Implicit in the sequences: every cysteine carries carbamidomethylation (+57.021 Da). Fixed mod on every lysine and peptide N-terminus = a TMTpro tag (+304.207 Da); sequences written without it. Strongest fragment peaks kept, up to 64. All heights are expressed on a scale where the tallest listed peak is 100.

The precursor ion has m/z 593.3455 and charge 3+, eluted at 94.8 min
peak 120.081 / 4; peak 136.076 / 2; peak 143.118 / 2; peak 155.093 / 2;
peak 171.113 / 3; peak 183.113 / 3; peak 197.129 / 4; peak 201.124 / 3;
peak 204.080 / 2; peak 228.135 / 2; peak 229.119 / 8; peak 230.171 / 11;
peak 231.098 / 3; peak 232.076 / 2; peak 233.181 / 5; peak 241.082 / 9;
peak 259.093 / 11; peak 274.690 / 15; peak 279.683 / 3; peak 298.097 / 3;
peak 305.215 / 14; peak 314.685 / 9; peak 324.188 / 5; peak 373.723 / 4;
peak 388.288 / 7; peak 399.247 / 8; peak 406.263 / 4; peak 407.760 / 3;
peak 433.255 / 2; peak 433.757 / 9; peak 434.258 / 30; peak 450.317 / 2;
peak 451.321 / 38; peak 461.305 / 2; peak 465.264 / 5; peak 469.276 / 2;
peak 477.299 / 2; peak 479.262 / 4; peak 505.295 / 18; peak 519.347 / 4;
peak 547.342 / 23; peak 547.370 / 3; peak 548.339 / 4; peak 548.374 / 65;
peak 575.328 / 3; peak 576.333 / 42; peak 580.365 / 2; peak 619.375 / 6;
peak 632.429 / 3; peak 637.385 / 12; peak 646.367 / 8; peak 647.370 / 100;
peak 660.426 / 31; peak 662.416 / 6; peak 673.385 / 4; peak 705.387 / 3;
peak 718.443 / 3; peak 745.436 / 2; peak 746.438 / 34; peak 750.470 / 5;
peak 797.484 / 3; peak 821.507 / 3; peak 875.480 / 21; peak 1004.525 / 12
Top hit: EILHCALGEK
Assignment confidence: high
Modified residues: only the fixed ones
Elemental formula: C66[13C]14H134N16[15N]4O22S
Matched intensity: 28%
Bonds covered: 9 of 9
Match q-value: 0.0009
Protein: A-kinase anchor protein SPHKAP (Sphkap, P0C6C0)
Taxon: Rattus norvegicus
Observed mass: 1777.015 Da
Peak annotations: cleaved tag = 305.215; b4²⁺ = 399.247; a1 = 406.263; b1 = 434.258; y1 = 451.321; b5²⁺ = 479.262; a2 = 519.347; b2 = 547.342; y2 = 580.365; y3-H2O = 619.375; a3 = 632.429; y3 = 637.385; b3 = 660.426; y4 = 750.470; b4 = 797.484; y5 = 821.507
Probably co-isolated: EAAAVEELNPK, 3+, precursor 593.68. Ions: b2 = 505.295; y2 = 548.374; b3 = 576.333; b4 = 647.370; y3 = 662.416; b5 = 746.438; b6 = 875.480; b7 = 1004.525

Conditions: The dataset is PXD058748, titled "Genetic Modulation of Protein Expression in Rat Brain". The biological material was derived from Rattus norvegicus. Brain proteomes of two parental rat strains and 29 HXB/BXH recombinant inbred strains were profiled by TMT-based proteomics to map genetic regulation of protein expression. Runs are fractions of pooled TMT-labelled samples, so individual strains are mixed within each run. Sample conditions: material: whole brain. Proteolysis: trypsin. MS/MS on Orbitrap Fusion, fragmentation by HCD.